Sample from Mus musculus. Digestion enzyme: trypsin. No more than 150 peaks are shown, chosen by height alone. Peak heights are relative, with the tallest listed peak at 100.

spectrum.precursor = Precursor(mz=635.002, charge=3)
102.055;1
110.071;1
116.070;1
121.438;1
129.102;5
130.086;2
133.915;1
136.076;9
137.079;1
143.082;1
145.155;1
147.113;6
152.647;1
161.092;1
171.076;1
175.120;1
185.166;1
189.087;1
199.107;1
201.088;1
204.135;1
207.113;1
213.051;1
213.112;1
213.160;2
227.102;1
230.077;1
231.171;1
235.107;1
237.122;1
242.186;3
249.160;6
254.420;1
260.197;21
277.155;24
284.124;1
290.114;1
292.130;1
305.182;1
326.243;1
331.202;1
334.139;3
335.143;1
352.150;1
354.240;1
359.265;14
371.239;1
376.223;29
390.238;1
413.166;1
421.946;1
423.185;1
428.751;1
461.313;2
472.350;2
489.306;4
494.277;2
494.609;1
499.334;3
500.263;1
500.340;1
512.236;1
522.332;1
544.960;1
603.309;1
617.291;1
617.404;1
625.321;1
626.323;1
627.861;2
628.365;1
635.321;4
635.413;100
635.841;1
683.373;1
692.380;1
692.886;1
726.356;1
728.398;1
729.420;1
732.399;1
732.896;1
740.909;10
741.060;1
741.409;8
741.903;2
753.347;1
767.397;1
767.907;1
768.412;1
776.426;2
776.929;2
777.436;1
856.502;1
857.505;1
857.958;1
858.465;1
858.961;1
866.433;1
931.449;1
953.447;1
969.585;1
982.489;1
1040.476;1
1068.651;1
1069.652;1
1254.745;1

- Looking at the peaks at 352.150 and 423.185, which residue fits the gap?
  The interval measures 71.035 and matches alanine (A), residue mass 71.037.

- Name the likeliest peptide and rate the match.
    STYAPEGEVLKNDKPVR, 99%

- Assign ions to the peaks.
  740.909 is y13^2, 136.076 is imm Y, 741.409 is y13^2 iso1, 334.139 is b3-H2O, 499.334 is y4, 776.426 is y14^2, 776.929 is y14^2 iso1, 627.861 is y11^2, 189.087 is b2, 858.465 is y15^2 iso1, 161.092 is a2, 857.958 is y15^2, 175.120 is y1, 969.585 is y8, 728.398 is y6, 352.150 is b3, 628.365 is y11^2 iso1, 692.380 is y12^2, 856.502 is y7, 732.399 is y13-NH3^2, 371.239 is y3, 512.236 is PEGEV internal, 413.166 is PEGE internal, 777.436 is y14^2 iso2, 1068.651 is y9, 692.886 is y12^2 iso1, 857.505 is y7 iso1, 284.124 is PEG internal, 500.340 is y4 iso1, 335.143 is b3-H2O iso1, 137.079 is imm Y iso1, 625.321 is PEGEVL internal, 1069.652 is y9 iso1, 171.076 is b2-H2O, 732.896 is y13-NH3^2 iso1, 683.373 is y12-H2O^2, 858.961 is y15^2 iso2, 102.055 is imm E, 423.185 is b4, 428.751 is y7^2

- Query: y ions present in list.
  y1, y3, y4, y6, y7, y8, y9, y11, y12, y13, y14 and y15.